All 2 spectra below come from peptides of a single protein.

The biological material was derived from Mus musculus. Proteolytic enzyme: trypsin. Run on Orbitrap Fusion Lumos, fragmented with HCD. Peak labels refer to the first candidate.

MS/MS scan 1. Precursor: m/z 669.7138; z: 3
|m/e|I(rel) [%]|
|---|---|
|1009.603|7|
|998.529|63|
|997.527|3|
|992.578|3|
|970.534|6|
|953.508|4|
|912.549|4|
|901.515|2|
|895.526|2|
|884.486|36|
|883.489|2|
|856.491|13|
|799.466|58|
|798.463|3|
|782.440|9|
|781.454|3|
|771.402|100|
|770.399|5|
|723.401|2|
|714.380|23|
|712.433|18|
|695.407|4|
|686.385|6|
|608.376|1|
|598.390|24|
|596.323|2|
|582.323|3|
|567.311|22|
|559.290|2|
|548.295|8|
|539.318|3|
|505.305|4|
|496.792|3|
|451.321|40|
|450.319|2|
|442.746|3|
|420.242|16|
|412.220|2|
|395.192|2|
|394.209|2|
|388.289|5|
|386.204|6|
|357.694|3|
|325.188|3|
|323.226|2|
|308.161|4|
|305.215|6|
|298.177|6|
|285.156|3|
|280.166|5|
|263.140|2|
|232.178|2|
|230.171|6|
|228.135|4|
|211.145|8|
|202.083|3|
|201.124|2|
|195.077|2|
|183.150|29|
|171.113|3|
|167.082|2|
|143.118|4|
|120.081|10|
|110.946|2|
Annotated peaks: 120.081 imm. F, 143.118 GI-CO internal, 171.113 GI internal, 183.150 PI-CO internal, 201.124 IS internal, 202.083 SN internal, 211.145 PI internal, 228.135 IN internal, 280.166 PIS-H2O internal, 285.156 GIN internal, 298.177 PIS internal, 305.215 whole tag, 325.188 INP internal, 412.220 NPIS internal, 420.242 b1, 451.321 y1, 496.792 y6-NH3^2+, 505.305 y6^2+, 539.318 a2, 559.290 PISNF internal, 567.311 b2, 598.390 y2, 686.385 a3, 695.407 y3-NH3, 712.433 y3, 714.380 b3, 771.402 b4, 781.454 y4-H2O, 782.440 y4-NH3, 799.466 y4, 856.491 a5, 884.486 b5, 895.526 y5-NH3, 912.549 y5, 970.534 a6, 992.578 y6-NH3, 998.529 b6, 1009.603 y6
Leading candidate: [TMTpro]-DFFGINPISNFK[TMTpro]
Estimated confidence: secure
Alternative assignments: -

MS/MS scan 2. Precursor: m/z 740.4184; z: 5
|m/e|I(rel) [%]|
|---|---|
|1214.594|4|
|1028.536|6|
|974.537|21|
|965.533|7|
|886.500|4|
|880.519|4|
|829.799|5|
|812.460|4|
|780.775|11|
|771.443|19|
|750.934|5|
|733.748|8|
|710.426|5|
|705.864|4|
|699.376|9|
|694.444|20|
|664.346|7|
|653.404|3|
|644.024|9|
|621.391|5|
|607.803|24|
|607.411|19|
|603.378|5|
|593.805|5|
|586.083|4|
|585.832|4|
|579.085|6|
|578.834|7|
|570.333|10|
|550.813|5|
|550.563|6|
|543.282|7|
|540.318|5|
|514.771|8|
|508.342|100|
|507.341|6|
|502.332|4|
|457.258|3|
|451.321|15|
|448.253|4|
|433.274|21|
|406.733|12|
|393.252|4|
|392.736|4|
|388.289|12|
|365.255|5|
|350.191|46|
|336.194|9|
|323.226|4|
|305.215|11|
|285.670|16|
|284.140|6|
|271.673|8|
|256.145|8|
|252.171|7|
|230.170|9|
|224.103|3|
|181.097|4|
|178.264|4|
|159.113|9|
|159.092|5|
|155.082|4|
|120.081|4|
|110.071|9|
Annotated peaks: 110.071 imm. H, 120.081 imm. F, 155.082 GP internal, 159.092 imm. W, 256.145 PW-CO internal, 284.140 PW internal, 285.670 b2^2+, 305.215 whole tag, 350.191 b3^2+, 406.733 b4^2+, 433.274 b1, 448.253 b5-H2O^2+, 451.321 y1, 457.258 b5^2+, 508.342 y2, 514.771 b6^2+, 543.282 b7^2+, 570.333 b2, 603.378 TSK[TMTpro]-H2O internal, 607.411 y3, 607.803 b8^2+, 621.391 TSK[TMTpro] internal, 664.346 b9^2+, 694.444 y4, 699.376 b3, 705.864 b10-H2O^2+, 812.460 b4, 880.519 y5, 965.533 b12-H2O^2+, 974.537 b12^2+, 1028.536 b6, 1214.594 b8
Leading candidate: [TMTpro]-QHEITDGEITSK[TMTpro]PM[Oxidation]VLFLGPWSVGK[TMTpro]
Estimated confidence: secure
Alternative assignments: -

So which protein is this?
Sarcalumenin (Srl, Q7TQ48).

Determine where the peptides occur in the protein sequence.
QHEITDGEITSKPMVLFLGPWSVGK (81-105), DFFGINPISNFK (402-413).

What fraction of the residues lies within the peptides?
37 of 472 residues, which is 8%.